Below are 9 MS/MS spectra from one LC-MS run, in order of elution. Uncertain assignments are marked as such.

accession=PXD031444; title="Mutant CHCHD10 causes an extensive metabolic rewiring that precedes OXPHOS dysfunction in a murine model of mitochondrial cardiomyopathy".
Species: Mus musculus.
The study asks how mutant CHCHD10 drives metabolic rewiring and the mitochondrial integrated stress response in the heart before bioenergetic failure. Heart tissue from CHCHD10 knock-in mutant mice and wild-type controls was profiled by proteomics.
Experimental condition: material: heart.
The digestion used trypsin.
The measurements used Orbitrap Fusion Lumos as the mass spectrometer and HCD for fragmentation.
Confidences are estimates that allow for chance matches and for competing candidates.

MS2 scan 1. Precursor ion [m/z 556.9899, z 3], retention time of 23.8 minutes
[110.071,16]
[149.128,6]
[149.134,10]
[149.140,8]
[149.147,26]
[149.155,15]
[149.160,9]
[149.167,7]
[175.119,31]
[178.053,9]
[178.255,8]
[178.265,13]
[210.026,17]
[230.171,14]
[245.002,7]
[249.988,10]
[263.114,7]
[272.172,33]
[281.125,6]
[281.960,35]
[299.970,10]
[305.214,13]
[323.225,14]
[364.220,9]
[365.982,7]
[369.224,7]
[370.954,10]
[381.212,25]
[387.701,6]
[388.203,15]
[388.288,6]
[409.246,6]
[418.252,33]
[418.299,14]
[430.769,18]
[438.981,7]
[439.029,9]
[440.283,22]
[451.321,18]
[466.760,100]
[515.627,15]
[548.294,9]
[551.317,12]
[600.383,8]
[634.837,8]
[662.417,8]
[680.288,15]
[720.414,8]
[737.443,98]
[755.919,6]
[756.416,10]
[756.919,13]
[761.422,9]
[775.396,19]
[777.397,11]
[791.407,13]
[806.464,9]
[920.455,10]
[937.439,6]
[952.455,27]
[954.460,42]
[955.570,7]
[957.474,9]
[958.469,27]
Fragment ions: imm. H at 110.071, y1 at 175.119, whole tag at 305.214, y6++ at 369.224, b4++ at 409.246, b5++ at 466.760, parent-NH3+++ at 551.317, y5 at 600.383, b8++ at 634.837, y6-NH3 at 720.414, y6 at 737.443
Best match: [TMTpro]-RLENN[Deamidated]HAQLLR (prob. 0.95)
PTMs: a TMTpro tag on the N-terminus and deamidation on N5
Calculated mass: 1667.9392 Da
Precursor mass error: +5.2 ppm
Intensity explained: 30%
Protein: Caveolae-associated protein 2 (Cavin2, Q63918)
Residues: 141-151
Order taken from the database: R1-N4, A7-Q8

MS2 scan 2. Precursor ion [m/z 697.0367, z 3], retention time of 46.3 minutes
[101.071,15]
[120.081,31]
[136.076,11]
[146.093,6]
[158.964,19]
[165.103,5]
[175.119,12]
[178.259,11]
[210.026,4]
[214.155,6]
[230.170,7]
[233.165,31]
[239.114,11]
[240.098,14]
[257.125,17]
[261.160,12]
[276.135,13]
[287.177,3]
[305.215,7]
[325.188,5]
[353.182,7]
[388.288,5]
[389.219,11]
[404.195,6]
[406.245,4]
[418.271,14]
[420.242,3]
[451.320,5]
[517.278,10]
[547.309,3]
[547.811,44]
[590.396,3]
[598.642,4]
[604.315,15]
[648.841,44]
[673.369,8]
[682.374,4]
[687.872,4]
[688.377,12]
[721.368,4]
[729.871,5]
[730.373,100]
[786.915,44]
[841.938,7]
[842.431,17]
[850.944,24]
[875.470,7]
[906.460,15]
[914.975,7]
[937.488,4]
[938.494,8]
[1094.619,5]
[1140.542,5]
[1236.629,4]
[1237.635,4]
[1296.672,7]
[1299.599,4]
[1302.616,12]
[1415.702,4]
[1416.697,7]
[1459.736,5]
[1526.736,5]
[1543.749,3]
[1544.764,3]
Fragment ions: imm. Q at 101.071, imm. F at 120.081, imm. Y at 136.076, y1 at 175.119, a2 at 233.165, QQ internal at 257.125, b2 at 261.160, FQ internal at 276.135, whole tag at 305.215, b3 at 389.219, FQQ internal at 404.195, y4++ at 418.271, b4 at 517.278, y7++ at 547.811, y2-NH3 at 590.396, y9++ at 648.841, y10-H2O++ at 721.368, y10++ at 730.373, y11++ at 786.915, y12-H2O++ at 841.938, y12-NH3++ at 842.431, y12++ at 850.944, y13-NH3++ at 906.460, y13++ at 914.975, y7 at 1094.619, y9 at 1296.672, y10 at 1459.736
Best match: LFQQIYSDGSDEVK[TMTpro]R (prob. 0.99)
PTMs: a TMTpro tag on K14
Calculated mass: 2088.0812 Da
Precursor mass error: +3.4 ppm
Intensity explained: 68%
Protein: Protein SGT1 homolog (Sugt1, Q9CX34)
Residues: 283-297
Order taken from the database: L1-F2, S7-D8, G9-D11, E12-K14

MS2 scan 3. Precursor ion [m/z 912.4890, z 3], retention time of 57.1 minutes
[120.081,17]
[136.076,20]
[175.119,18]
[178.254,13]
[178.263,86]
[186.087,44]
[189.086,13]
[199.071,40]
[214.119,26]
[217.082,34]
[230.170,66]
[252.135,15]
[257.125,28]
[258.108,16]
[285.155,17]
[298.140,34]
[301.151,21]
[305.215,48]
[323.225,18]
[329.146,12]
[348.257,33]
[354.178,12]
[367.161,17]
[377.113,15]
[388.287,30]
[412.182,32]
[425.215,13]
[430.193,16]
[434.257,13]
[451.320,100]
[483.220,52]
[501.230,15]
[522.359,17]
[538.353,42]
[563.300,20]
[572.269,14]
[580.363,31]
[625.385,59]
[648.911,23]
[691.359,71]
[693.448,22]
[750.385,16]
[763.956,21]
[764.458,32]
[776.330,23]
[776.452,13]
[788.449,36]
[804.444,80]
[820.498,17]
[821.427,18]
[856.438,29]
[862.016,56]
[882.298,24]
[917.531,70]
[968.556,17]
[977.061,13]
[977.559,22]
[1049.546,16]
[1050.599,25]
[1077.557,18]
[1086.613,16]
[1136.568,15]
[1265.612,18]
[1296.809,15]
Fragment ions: imm. F at 120.081, a2 at 189.086, b2-H2O at 199.071, b2 at 217.082, NAA internal at 257.125, VNA internal at 285.155, b3-H2O at 298.140, SVN internal at 301.151, whole tag at 305.215, b4-H2O at 412.182, b4 at 430.193, y1 at 451.320, b5-H2O at 483.220, b5 at 501.230, b6 at 572.269, y2 at 580.363, y6++ at 648.911, y3 at 693.448, y8++ at 763.956, y8++ M+1 at 764.458, y9++ at 820.498, y10-H2O++ at 862.016, y6 at 1296.809
Best match: ESVNAAFEM[Oxidation]TLTEGNK[TMTpro]LEK[TMTpro] (prob. 0.99)
PTMs: oxidation on M9, a TMTpro tag on K16 and a TMTpro tag on K19
Calculated mass: 2734.4344 Da
Precursor mass error: +3.9 ppm
Intensity explained: 38%
Protein: Enoyl-CoA hydratase, mitochondrial (Echs1, Q8BH95)
Residues: 242-260
Order taken from the database: E1-S2, V3-N4, F7-T10, T12-E13, G14-K16

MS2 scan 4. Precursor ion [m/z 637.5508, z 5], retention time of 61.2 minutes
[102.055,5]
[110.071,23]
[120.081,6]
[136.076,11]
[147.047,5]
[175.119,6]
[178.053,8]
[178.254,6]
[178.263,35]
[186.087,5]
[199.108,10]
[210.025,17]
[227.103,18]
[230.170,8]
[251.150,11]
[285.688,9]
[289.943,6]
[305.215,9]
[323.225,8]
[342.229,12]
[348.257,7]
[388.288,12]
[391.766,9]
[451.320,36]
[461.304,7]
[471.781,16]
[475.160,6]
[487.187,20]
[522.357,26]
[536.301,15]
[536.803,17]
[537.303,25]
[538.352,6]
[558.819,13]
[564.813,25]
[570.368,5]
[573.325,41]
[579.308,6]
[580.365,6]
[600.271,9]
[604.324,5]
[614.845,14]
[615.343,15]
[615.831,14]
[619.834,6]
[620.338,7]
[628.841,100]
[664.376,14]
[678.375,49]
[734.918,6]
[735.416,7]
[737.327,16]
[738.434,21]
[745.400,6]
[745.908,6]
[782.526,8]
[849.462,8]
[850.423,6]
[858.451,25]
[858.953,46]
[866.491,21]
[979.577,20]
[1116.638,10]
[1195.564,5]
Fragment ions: imm. E at 102.055, imm. H at 110.071, GQ internal at 186.087, PE-CO internal at 199.108, PE internal at 227.103, IH internal at 251.150, b2++ at 285.688, whole tag at 305.215, b3++ at 342.229, b4++ at 391.766, y1 at 451.320, b5++ at 471.781, C[Carbamidomethyl]EGQ internal at 475.160, PEME internal at 487.187, y2 at 522.357, b6++ at 536.301, b6++ M+1 at 536.803, y7++ at 558.819, b7++ at 564.813, b2 at 570.368, PEMEI internal at 600.271, b8-H2O++ at 619.834, b8-H2O++ M+1 at 620.338, b8++ at 628.841, b9++ at 678.375, b10++ at 734.918, b10++ M+1 at 735.416, PEMEIH internal at 737.327, y4 at 738.434, y10++ at 745.400, y10++ M+1 at 745.908, b4 at 782.526, y5-NH3 at 849.462, y12++ at 858.451, y12++ M+1 at 858.953, y5 at 866.491, y6 at 979.577, y7 at 1116.638
Best match: HK[TMTpro]LVC[Carbamidomethyl]EGQVLPEMEIHLQTDAK[TMTpro] (prob. 0.99)
PTMs: a TMTpro tag on K2, carbamidomethylation on C5 and a TMTpro tag on K22
Calculated mass: 3182.7077 Da
Precursor mass error: +3.1 ppm
Intensity explained: 69%
Protein: Heat shock protein 75 kDa, mitochondrial (Trap1, Q9CQN1)
Residues: 131-152
Order taken from the database: H1-K2, P11-E12, M13-I15, T19-D20

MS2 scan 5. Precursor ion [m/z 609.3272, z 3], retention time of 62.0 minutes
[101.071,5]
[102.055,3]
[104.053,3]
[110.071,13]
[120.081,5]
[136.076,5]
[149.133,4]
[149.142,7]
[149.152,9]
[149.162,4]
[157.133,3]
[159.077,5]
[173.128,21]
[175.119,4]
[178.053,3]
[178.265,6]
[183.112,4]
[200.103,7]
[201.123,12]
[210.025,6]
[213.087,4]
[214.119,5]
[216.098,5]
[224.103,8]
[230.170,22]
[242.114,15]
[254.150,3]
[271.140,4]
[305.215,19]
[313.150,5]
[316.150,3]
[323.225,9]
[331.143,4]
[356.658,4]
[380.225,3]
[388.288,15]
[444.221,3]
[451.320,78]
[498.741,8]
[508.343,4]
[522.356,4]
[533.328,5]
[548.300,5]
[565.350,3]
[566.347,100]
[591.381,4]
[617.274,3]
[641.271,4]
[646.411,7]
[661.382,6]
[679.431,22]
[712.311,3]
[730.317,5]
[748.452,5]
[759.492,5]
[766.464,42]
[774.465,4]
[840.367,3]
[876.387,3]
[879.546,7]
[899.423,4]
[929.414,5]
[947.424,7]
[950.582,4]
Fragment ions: imm. Q at 101.071, imm. M at 104.053, b2 at 159.077, LS-CO internal at 173.128, LS-H2O internal at 183.112, AQ internal at 200.103, LS internal at 201.123, SQ internal at 216.098, b3-H2O at 242.114, AQA internal at 271.140, whole tag at 305.215, b4-H2O at 313.150, SLD internal at 316.150, QMA internal at 331.143, y1 at 451.320, y2 at 566.347, y3 at 679.431, b8-H2O at 730.317, y4-H2O at 748.452, y4 at 766.464, b9 at 876.387, y5 at 879.546, b10-H2O at 929.414, b10 at 947.424, y6 at 950.582
Best match: GTTASQMAQALSLDK[TMTpro] (prob. 0.99)
PTMs: a TMTpro tag on K15
Calculated mass: 1824.9576 Da
Precursor mass error: +1.2 ppm
Intensity explained: 64%
Protein: NK13 (Serpinb6b, O08804)
Residues: 47-61
Order taken from the database: G1-T2, T3-Q9

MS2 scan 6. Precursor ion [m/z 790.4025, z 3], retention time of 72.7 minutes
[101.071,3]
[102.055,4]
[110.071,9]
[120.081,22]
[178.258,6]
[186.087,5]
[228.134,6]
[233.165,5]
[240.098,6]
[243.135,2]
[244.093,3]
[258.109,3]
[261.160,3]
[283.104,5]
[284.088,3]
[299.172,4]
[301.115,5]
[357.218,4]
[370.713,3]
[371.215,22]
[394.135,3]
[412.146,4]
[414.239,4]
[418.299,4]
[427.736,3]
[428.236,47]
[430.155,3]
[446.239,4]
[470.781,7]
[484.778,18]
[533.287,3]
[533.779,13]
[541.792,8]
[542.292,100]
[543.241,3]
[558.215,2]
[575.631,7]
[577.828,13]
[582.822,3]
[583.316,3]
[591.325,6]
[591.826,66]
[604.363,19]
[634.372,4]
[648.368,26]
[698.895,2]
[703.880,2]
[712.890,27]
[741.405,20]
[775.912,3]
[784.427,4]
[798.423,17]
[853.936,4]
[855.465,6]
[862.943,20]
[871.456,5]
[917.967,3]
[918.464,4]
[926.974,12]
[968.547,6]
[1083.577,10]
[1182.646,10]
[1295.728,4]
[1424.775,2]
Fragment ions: imm. Q at 101.071, imm. E at 102.055, imm. H at 110.071, b4 at 741.405, b5 at 798.423, b6 at 855.465, b14++ at 918.464
Best match: [TMTpro]-VSSYGGTLHYELHSETQR via the M+1 peak (prob. 0.25); other (prob. 0.75)

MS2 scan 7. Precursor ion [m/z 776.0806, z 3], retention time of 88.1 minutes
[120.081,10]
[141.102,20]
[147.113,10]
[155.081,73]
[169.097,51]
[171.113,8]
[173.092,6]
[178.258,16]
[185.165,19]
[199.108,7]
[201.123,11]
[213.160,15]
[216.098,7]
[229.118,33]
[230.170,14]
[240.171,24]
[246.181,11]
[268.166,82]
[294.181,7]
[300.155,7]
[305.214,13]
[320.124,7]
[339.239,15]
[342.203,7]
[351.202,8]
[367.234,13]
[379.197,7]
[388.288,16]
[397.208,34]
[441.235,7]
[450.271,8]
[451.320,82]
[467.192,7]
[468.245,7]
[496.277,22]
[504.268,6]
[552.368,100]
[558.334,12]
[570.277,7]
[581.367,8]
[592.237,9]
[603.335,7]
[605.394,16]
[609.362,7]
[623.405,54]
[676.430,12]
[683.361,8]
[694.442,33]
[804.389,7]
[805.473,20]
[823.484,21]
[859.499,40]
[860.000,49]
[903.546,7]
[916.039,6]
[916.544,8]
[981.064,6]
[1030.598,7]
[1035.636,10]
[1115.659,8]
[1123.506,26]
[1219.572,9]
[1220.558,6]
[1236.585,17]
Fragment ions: imm. F at 120.081, a2 at 185.165, b2 at 213.160, PAV internal at 268.166, AVE internal at 300.155, whole tag at 305.214, GFD internal at 320.124, DLPA internal at 397.208, y1 at 451.320, FGFD internal at 467.192, PAVEA internal at 468.245, y2 at 552.368, y3-H2O at 605.394, y3 at 623.405, y4-H2O at 676.430, y4 at 694.442, b7 at 804.389, y5-H2O at 805.473, y5 at 823.484, b10 at 1123.506, b11-NH3 at 1219.572, b11 at 1236.585
Best match: LVSQDNFGFDLPAVEAATK[TMTpro] (prob. 0.99)
PTMs: a TMTpro tag on K19
Calculated mass: 2325.2177 Da
Precursor mass error: +1.0 ppm
Intensity explained: 49%
Protein: Spectrin beta chain, non-erythrocytic 1 (Sptbn1, Q62261)
Residues: 444-462
Order taken from the database: L1-V2, S3-F7, G8-D10, P12-V14

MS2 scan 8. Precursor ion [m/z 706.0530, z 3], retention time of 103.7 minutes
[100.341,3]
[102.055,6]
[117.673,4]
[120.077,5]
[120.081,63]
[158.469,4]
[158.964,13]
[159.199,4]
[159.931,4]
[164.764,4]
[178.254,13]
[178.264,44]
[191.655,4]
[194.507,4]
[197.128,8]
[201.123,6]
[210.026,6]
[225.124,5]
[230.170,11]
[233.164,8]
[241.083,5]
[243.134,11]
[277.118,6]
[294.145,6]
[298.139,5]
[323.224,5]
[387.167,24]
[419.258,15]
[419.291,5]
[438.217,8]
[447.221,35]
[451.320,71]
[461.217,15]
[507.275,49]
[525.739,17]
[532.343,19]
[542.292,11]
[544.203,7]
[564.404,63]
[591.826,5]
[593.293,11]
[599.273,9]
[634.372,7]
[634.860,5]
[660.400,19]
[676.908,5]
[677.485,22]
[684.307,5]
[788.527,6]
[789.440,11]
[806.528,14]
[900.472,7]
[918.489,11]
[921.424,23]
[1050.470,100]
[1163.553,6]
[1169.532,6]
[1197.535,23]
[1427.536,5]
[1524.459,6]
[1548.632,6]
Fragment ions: imm. E at 102.055, imm. F at 120.081, LE-H2O internal at 225.124, LE internal at 243.134, EF internal at 277.118, y1 at 451.320, b2 at 507.275, PD[Dehydrated]GYE internal at 544.203, y2 at 564.404, y3 at 677.485, y4-H2O at 788.527, y4 at 806.528, b6 at 921.424, b7 at 1050.470, b8 at 1197.535
Best match: [TMTpro]-SDPD[Dehydrated]GYEFLEILK[TMTpro] (prob. 0.85); other (prob. 0.15)
PTMs: a TMTpro tag on the N-terminus, dehydration on D4 and a TMTpro tag on K13
Calculated mass: 2115.1385 Da
Precursor mass error: -0.6 ppm
Intensity explained: 52%
Protein: Calsequestrin-2 (Casq2, O09161)
Residues: 277-289
Order taken from the database: S1-D2, P3-Y6

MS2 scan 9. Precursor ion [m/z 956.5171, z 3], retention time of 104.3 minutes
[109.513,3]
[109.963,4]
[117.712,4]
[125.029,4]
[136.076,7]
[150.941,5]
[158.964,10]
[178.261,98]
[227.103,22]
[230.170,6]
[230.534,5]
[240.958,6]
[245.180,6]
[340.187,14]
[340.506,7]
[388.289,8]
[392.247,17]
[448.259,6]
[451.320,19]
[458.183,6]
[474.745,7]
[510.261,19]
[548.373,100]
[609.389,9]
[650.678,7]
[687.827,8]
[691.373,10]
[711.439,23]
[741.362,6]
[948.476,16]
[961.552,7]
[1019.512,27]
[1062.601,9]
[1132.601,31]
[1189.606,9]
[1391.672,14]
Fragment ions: imm. Y at 136.076, PE internal at 227.103, PEL internal at 340.187, b1 at 392.247, y1 at 451.320, y2 at 548.373, b3 at 691.373, y3 at 711.439, PW[Oxidation]EQAI internal at 741.362, b5 at 948.476, b6 at 1019.512, b7 at 1132.601, b8 at 1189.606, b10 at 1391.672
Best match: [TMTpro]-SPW[Oxidation]EQAIGSDPELLEALYPK[TMTpro] (prob. 0.50); [TMTpro]-SP[Oxidation]WEQAIGSDPELLEALYPK[TMTpro] (prob. 0.25); other (prob. 0.25)